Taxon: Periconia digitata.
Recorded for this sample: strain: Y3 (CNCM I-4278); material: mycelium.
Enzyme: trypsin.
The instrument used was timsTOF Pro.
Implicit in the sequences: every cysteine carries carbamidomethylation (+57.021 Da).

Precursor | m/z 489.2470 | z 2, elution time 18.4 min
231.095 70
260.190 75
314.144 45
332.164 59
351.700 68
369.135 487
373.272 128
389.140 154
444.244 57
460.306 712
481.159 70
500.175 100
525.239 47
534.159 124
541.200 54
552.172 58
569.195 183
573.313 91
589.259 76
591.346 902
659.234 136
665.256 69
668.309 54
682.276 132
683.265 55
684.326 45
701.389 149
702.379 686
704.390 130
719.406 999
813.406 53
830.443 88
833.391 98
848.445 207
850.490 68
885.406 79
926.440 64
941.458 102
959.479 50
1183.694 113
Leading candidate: EEQMSLIK
Confidence: 0.98
Monoisotopic mass: 976.4899 Da
Error: -10.7 ppm
Intensity explained: 65%
Protein: Tyrosine--tRNA ligase (PDIGIT_LOCUS8394, A0A9W4XKI3)
Residues: 57-64
Organism: Periconia digitata
Precursor neutral mass: 976.479 Da
Fragment annotation: 719.41 is y6, 591.35 is y5, 460.31 is y4, 702.38 is y6-17, 369.14 is b3-18, 848.45 is y7, 701.39 is y6-18, 500.18 is b4-18, 830.44 is y7-18, 231.10 is a2, 351.70 is y6-17^2, 332.16 is int MSL